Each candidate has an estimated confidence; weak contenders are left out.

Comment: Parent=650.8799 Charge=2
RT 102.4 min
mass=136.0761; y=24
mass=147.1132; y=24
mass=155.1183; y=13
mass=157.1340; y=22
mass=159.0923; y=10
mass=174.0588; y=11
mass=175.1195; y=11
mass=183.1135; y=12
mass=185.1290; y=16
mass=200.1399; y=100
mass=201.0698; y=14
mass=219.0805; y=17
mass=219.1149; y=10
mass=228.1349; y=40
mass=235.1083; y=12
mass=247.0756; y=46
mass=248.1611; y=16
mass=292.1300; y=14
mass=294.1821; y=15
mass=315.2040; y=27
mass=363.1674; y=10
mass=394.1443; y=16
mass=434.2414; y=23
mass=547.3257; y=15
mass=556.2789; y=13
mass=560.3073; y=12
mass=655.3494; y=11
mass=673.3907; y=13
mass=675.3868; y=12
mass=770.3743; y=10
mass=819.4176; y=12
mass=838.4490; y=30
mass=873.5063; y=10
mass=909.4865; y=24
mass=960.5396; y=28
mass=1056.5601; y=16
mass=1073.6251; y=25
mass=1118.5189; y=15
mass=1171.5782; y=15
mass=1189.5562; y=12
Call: NIISSILSGTPAK
Estimated confidence: very high
Precursor mass error: +4.2 ppm
Protein match: Partitioning defective protein 6 (A0A8R2AFN3)
Location: 112-124
Taxon: Bombyx mori
Precursor neutral mass: 1299.745 Da
Residues the ladder does not order: N1-I2, S5-I6, S8-T10, P11-A12
Annotated peaks:
mass=136.0761; y=24; ion=none
mass=147.1132; y=24; ion=y1
mass=155.1183; y=13; ion=none
mass=157.1340; y=22; ion=none
mass=159.0923; y=10; ion=none
mass=174.0588; y=11; ion=none
mass=175.1195; y=11; ion=none
mass=183.1135; y=12; ion=none
mass=185.1290; y=16; ion=none
mass=200.1399; y=100; ion=a2
mass=201.0698; y=14; ion=none
mass=219.0805; y=17; ion=none
mass=219.1149; y=10; ion=none
mass=228.1349; y=40; ion=b2
mass=235.1083; y=12; ion=none
mass=247.0756; y=46; ion=none
mass=248.1611; y=16; ion=none
mass=292.1300; y=14; ion=none
mass=294.1821; y=15; ion=none
mass=315.2040; y=27; ion=y3
mass=363.1674; y=10; ion=none
mass=394.1443; y=16; ion=none
mass=434.2414; y=23; ion=none
mass=547.3257; y=15; ion=none
mass=556.2789; y=13; ion=none
mass=560.3073; y=12; ion=y6
mass=655.3494; y=11; ion=none
mass=673.3907; y=13; ion=y7
mass=675.3868; y=12; ion=none
mass=770.3743; y=10; ion=none
mass=819.4176; y=12; ion=none
mass=838.4490; y=30; ion=none
mass=873.5063; y=10; ion=y9
mass=909.4865; y=24; ion=none
mass=960.5396; y=28; ion=y10
mass=1056.5601; y=16; ion=none
mass=1073.6251; y=25; ion=y11
mass=1118.5189; y=15; ion=none
mass=1171.5782; y=15; ion=none
mass=1189.5562; y=12; ion=none

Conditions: Organism(s): Bombyx mori. Experimental condition: material: whole animal; time: pupa, day 3 post-pupation; stage: pupa. enzyme=trypsin. MS2 spectra: HCD, acquired on Orbitrap Exploris 480.